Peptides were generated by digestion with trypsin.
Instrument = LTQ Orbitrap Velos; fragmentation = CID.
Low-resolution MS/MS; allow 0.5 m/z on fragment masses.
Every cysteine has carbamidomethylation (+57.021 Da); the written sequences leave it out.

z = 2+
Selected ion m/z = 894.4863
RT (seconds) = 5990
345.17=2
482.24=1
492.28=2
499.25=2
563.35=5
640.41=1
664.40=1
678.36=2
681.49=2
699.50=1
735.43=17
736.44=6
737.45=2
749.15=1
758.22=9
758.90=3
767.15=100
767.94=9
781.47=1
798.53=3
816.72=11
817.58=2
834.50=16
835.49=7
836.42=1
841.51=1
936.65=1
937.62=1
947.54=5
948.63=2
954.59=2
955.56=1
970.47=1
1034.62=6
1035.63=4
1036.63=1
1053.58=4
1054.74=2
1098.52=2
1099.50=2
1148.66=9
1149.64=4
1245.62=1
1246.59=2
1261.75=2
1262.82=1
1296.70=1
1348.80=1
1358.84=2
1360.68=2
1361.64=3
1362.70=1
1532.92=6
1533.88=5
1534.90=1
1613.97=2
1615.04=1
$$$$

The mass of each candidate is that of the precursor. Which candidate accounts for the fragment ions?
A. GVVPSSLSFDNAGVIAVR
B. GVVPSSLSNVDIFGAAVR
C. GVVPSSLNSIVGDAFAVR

Selected: C, GVVPSSLNSIVGDAFAVR. Count the b and y ions that match: 9 for A, 11 for B and 20 for C.

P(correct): 0.99
What each peak is: 345.17 -> y3 | 563.35 -> y5 | 678.36 -> y6 | 735.43 -> y7 | 758.22 -> y15-H2O++ | 767.15 -> y15++ | 816.72 -> y16++ | 834.50 -> y8 | 835.49 -> y8 iso1 | 841.51 -> b9 | 947.54 -> y9 | 948.63 -> y9 iso1 | 954.59 -> b10 | 955.56 -> b10 iso1 | 1034.62 -> y10 | 1053.58 -> b11 | 1054.74 -> b11 iso1 | 1148.66 -> y11 | 1149.64 -> y11 iso1 | 1261.75 -> y12 | 1262.82 -> y12 iso1 | 1296.70 -> b14 | 1532.92 -> y15 | 1533.88 -> y15 iso1